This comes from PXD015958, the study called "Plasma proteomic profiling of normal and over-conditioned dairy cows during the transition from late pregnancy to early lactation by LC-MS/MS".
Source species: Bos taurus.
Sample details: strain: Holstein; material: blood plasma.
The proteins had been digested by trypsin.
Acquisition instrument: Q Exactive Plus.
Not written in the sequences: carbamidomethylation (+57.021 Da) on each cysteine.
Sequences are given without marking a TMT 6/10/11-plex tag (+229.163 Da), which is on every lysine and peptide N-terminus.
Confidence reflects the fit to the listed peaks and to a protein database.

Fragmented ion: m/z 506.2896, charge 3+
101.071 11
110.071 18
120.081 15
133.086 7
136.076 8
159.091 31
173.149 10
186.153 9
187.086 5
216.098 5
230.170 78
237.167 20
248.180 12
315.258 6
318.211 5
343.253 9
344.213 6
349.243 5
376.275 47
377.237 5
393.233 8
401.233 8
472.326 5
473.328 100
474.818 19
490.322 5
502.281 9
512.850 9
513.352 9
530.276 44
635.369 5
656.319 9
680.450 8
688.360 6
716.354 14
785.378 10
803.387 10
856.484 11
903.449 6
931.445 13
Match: NGEWSQLPK, almost certain
PTMs: only the fixed ones; Molecular formula: C63[13C]8H111N15[15N]2O19; Theoretical neutral mass: 1515.8451 Da; Precursor error: +1.2 ppm; Bond coverage: 8 of 8; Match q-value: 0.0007; Neutral mass: 1515.847 Da; Order taken from the database: none
Ion assignments:
101.071 11 immonium Q
110.071 18 n/a
120.081 15 n/a
133.086 7 n/a
136.076 8 n/a
159.091 31 immonium W
173.149 10 n/a
186.153 9 n/a
187.086 5 n/a
216.098 5 internal-SQ
230.170 78 cleaved tag
237.167 20 y2++
248.180 12 n/a
315.258 6 n/a
318.211 5 n/a
343.253 9 n/a
344.213 6 b1+
349.243 5 n/a
376.275 47 y1+
377.237 5 n/a
393.233 8 n/a
401.233 8 b2+
472.326 5 n/a
473.328 100 y2+
474.818 19 n/a
490.322 5 n/a
502.281 9 a3+
512.850 9 n/a
513.352 9 n/a
530.276 44 b3+
635.369 5 n/a
656.319 9 n/a
680.450 8 n/a
688.360 6 a4+
716.354 14 b4+
785.378 10 b5-H2O+
803.387 10 b5+
856.484 11 n/a
903.449 6 a6+
931.445 13 b6+